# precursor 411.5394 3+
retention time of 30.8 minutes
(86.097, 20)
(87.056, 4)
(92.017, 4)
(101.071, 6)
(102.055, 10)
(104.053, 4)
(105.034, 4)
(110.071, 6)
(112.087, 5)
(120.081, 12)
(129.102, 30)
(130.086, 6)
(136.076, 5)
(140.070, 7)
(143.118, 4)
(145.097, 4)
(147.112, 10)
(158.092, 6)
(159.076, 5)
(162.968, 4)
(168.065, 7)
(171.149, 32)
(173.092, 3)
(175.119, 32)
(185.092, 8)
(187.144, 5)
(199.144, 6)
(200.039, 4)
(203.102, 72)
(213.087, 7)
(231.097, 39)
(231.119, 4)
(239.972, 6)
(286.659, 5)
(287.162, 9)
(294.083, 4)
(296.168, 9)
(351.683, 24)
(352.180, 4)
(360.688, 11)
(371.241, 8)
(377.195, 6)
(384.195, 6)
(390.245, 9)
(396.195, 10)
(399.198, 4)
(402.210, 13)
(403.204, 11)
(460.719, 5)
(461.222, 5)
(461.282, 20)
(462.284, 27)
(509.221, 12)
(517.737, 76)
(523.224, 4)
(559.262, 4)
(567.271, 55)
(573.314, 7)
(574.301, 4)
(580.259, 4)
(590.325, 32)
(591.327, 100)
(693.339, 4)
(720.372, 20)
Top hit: VVNEREEAMR (prob. 99%)
PTMs: none
Chemical formula: C49H85N17O18S
Calculated monoisotopic mass: 1231.5979 Da
Explained intensity: 30%
Cleavages seen: 6 of 9
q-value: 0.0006
Order not shown by the fragments: R5-E7, A8-M9
Marked peaks: 87.06 imm(N), 102.06 imm(E), 104.05 imm(M), 112.09 imm(R-NH3), 158.09 y1-NH3, 171.15 a2, 175.12 y1, 199.14 b2, 377.20 y3, 396.20 y6(2+), 460.72 y7(2+), 461.22 y7(2+) isotope, 509.22 y8-NH3(2+), 517.74 y8(2+), 567.27 y9(2+)

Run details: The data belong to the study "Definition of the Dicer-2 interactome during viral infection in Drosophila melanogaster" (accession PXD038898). The sample was obtained from Drosophila melanogaster. The study maps in vivo protein partners of Dicer-2 in adult fruit flies by anti-GFP immunoprecipitation and mass spectrometry. Dicer-2 null flies complemented with wild-type, helicase-mutant or RNase III-mutant GFP::Dicer-2 were compared with control lines (wild-type and GFP-expressing) after mock (TRIS) or Drosophila C virus injection, in triplicate. The sample: material: whole adult flies; extract: anti-GFP immunoprecipitate. Proteins were cut into peptides with trypsin. The mass spectrometer was Q Exactive.